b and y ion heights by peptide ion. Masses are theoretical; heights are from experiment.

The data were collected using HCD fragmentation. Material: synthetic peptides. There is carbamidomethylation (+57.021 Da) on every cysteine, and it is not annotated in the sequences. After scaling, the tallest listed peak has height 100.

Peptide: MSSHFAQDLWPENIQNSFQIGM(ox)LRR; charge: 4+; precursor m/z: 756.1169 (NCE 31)
175.119=5 "y1"
395.171=1 "b7++"
443.171=3 "b4"
452.685=10 "b8++"
509.227=2 "b9++"
590.239=6 "b5"
602.266=9 "b10++"
606.981=44 "y15+++"
619.327=5 "y10++"
648.361=1 "y5"
661.276=5 "b6"
669.007=4 "y16+++"
683.356=11 "y11++"
739.898=5 "y12++"
789.335=5 "b7"
796.920=16 "y13++"
861.441=13 "y14++"
904.362=25 "b8"
909.968=100 "y15++"
1003.007=6 "y16++"
1017.446=34 "b9"
1059.549=2 "y17++"
1203.525=9 "b10"

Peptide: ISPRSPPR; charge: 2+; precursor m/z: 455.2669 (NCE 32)
175.119=100 "y1"
201.123=40 "b2"
272.172=41 "y2"
355.209=92 "y6++"
369.224=30 "y3"
398.725=50 "y7++"
454.277=22 "b4"
456.257=54 "y4"
541.309=22 "b5"
709.410=13 "y6"
735.415=17 "b7"

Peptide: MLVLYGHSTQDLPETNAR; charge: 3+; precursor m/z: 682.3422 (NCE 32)
175.119=5 "y1"
245.132=48 "b2"
246.156=1 "y2"
344.175=17 "y6++"
344.200=9 "b3"
360.199=3 "y3"
457.284=2 "b4"
461.247=17 "y4"
590.289=12 "y5"
623.300=2 "b11++"
684.829=9 "y12++"
687.342=100 "y6"
713.339=7 "y13++"
794.871=11 "y14++"
800.426=17 "y7"
814.428=2 "b7"
843.414=2 "b15++"
851.413=11 "y15++"
900.947=14 "y16++"
901.460=15 "b8"
915.453=10 "y8"
957.489=3 "y17++"
1043.512=5 "y9"
1130.566=1 "b10"
1144.559=9 "y10"
1231.591=13 "y11"
1245.593=13 "b11"
1358.677=3 "b12"
1368.650=1 "y12"
1425.672=2 "y13"
1588.735=1 "y14"

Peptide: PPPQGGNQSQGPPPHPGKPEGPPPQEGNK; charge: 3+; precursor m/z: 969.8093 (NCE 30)
195.113=55 "b2"
261.156=16 "y2"
318.177=49 "y3"
447.220=24 "y4"
672.331=28 "y6"
716.365=100 "y14++"
738.853=95 "b15++"
866.437=41 "y8"
879.937=63 "b18++"
923.458=42 "y9"
928.464=15 "b19++"
930.474=41 "y18++"
1021.496=29 "b21++"
1048.481=26 "b11"
1149.553=96 "y11"
1357.157=28 "y27++"
1431.723=66 "y14"
1476.698=29 "b15"

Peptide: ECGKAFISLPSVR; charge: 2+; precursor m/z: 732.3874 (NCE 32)
175.119=10 "y1"
290.081=13 "b2"
347.102=5 "b3"
361.219=1 "y3"
458.272=40 "y4"
475.197=4 "b4"
546.234=14 "b5"
559.340=8 "y10++"
571.356=12 "y5"
587.851=9 "y11++"
658.388=66 "y6"
667.866=12 "y12++"
693.302=7 "b6"
771.472=54 "y7"
806.387=4 "b7"
918.541=83 "y8"
989.578=100 "y9"
1006.503=2 "b9"
1117.673=8 "y10"
1174.694=24 "y11"

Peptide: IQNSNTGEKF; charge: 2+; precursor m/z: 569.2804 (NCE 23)
166.086=6 "y1"
242.150=100 "b2"
294.181=16 "y2"
356.193=11 "b3"
423.224=2 "y3"
443.225=3 "b4"
448.709=1 "y8++"
480.245=8 "y4"
486.741=7 "b9++"
512.738=43 "y9++"
557.268=3 "b5"
581.293=7 "y5"
658.315=3 "b6"
695.336=5 "y6"
715.337=1 "b7"
782.368=13 "y7"
844.380=7 "b8"
896.411=93 "y8"
972.474=2 "b9"
1024.469=10 "y9"

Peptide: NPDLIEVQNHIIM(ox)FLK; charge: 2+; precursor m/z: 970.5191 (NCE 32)
147.113=15 "y1"
212.103=78 "b2"
260.197=14 "y2"
327.130=39 "b3"
407.265=17 "y3"
440.214=100 "b4"
553.298=26 "b5"
554.301=28 "y4"
580.788=6 "b10++"
629.852=3 "y10++"
637.330=6 "b11++"
667.385=23 "y5"
682.341=25 "b6"
693.872=2 "b12++"
694.374=8 "y11++"
750.916=4 "y12++"
767.390=9 "b13++"
780.469=8 "y6"
781.409=10 "b7"
807.458=9 "y13++"
864.971=3 "y14++"
909.468=3 "b8"
913.498=9 "y15++"
917.528=15 "y7"
1023.511=2 "b9"
1031.571=15 "y8"
1159.629=21 "y9"
1258.698=16 "y10"
1273.654=9 "b11"
1386.738=6 "b12"
1387.740=36 "y11"
1500.824=13 "y12"
1533.773=2 "b13"
1613.908=5 "y13"
1728.935=2 "y14"

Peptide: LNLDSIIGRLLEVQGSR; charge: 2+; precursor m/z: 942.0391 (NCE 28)
175.119=7 "y1"
228.134=7 "b2"
319.172=4 "y3"
341.218=1 "b3"
447.231=2 "y4"
546.299=25 "y5"
614.362=1 "y11++"
656.361=3 "b6"
670.904=1 "y12++"
675.342=2 "y6"
714.420=100 "y13++"
788.426=4 "y7"
885.497=2 "y16++"
901.510=5 "y8"
982.568=2 "b9"
1208.736=2 "b11"
1337.779=12 "b12"

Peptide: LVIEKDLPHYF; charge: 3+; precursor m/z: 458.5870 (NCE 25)
166.086=25 "y1"
213.160=22 "b2"
329.150=13 "y2"
460.237=12 "y7++"
466.208=5 "y3"
523.306=4 "b9++"
524.759=12 "y8++"
563.261=18 "y4"
581.301=100 "y9++"
630.835=37 "y10++"
676.345=5 "y5"
698.408=3 "b6"
791.372=13 "y6"
919.467=16 "y7"
1048.510=7 "y8"

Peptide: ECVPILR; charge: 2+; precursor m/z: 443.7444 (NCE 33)
175.119=10 "y1"
249.674=19 "y4++"
288.203=7 "y2"
290.081=14 "b2"
299.208=1 "y5++"
389.149=1 "b3"
401.287=6 "y3"
498.340=100 "y4"
597.408=21 "y5"
757.439=2 "y6"

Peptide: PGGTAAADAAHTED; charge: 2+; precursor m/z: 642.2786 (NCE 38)
155.081=73 "b2"
212.103=100 "b3"
313.151=48 "b4"
364.135=10 "y3"
384.188=27 "b5"
455.225=21 "b6"
460.715=16 "b11++"
501.194=88 "y4"
511.239=6 "b12++"
526.262=9 "b7"
572.231=16 "y5"
641.289=23 "b8"
643.268=24 "y6"
712.326=12 "b9"
758.295=15 "y7"
783.363=17 "b10"
829.332=32 "y8"
900.369=31 "y9"
920.422=7 "b11"
971.406=18 "y10"
1072.454=5 "y11"
1129.476=8 "y12"
1186.497=24 "y13"

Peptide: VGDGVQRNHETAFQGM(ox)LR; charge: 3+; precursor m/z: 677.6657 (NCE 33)
157.097=22 "b2"
175.119=28 "y1"
272.124=20 "b3"
329.146=19 "b4"
482.241=62 "b9++"
492.260=41 "y4"
546.763=100 "b10++"
597.286=54 "b11++"
603.290=15 "y10++"
620.318=47 "y5"
632.805=40 "b12++"
706.339=26 "b13++"
712.374=10 "b7"
738.362=10 "y12++"
767.387=55 "y6"
798.879=11 "b15++"
802.392=29 "y13++"
826.417=32 "b8"
838.424=41 "y7"
880.436=28 "y15++"
937.950=19 "y16++"
939.472=65 "y8"
963.476=20 "b9"
966.461=57 "y17++"
1068.514=20 "y9"
1092.518=3 "b10"

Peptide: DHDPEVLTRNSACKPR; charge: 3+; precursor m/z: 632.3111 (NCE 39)
175.119=37 "y1"
253.093=89 "b2"
272.172=15 "y2"
368.120=24 "b3"
632.799=15 "b11++"
651.359=22 "y11++"
764.407=100 "y13++"
821.920=15 "y14++"